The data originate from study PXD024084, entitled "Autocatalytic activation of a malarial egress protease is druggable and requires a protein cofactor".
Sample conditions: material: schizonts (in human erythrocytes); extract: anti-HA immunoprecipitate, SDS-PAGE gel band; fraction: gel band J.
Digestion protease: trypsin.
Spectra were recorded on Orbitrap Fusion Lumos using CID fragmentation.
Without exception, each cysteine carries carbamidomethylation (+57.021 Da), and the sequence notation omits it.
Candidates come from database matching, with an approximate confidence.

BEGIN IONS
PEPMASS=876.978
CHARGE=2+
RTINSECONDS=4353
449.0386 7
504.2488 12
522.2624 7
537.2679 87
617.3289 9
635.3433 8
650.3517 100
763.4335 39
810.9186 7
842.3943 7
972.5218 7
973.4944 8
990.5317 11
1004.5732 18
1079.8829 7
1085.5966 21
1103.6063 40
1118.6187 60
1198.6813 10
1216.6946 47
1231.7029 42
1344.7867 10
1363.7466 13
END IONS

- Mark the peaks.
  504.25,b5-H2O
522.26,b5
537.27,y4
617.33,b6-H2O
635.34,b6
650.35,y5
763.43,y6
972.52,b9-H2O
973.49,b9-NH3
990.53,b9
1004.57,y8
1085.60,b10-H2O
1103.61,b10
1118.62,y9
1198.68,b11-H2O
1216.69,b11
1231.70,y10
1344.79,y11
1363.75,b12

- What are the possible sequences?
  SASYLLNQLIIFQDK
Posterior probability: 99%

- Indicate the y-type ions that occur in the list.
  y4, y5, y6, y8, y9, y10 and y11.

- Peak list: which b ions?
  b5, b6, b9, b10, b11 and b12.

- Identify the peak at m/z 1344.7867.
  The peak at m/z 1344.7867 is the ion y11, which here means the last 11 residues (LLNQLIIFQDK), charge 1+.

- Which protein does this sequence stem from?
  Merozoite surface protein MSA180 (PF3D7_1014100, Q8IJQ4), residues 672 to 686.